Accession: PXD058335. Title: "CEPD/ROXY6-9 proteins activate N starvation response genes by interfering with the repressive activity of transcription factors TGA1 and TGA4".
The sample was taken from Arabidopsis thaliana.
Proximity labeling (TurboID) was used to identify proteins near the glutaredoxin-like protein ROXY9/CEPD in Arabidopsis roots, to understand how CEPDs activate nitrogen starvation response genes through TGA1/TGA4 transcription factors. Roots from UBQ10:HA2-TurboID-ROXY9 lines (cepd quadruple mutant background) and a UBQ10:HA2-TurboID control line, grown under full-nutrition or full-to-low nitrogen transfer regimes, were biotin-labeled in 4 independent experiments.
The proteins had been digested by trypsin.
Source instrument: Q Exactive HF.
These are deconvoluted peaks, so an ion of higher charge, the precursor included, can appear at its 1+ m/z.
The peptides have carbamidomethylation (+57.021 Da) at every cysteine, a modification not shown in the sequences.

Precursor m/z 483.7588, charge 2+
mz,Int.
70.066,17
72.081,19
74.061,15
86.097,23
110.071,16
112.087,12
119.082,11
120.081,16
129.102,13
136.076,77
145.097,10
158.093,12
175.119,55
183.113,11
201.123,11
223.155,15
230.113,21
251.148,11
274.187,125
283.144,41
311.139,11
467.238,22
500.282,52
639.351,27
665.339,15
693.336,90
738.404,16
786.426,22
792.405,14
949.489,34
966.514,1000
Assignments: 175.119 [y1]; 274.187 [y2]; 500.282 [y4]; 311.139 [b2]; 467.238 [b3]; 693.336 [b5]; 792.405 [b6]; 158.093 [y1-NH3]; 639.351 [y5-NH3]; 786.426 [y6-NH3]; 283.144 [a2]; 665.339 [a5]; 966.514 [p]; 70.066 [immonium P]; 72.081 [immonium V]; 112.087 [immonium R-NH3]; 120.081 [immonium F]; 136.076 [immonium Y]
Possible identities: {"YFRPEVR": "90%"}
Modified residues: none | Chemical formula: C45H67N13O11 | Explained intensity: 89% | Bonds covered: 4 of 6 | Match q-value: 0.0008 | Order not fixed by the main ion series: Y1-F2, P4-E5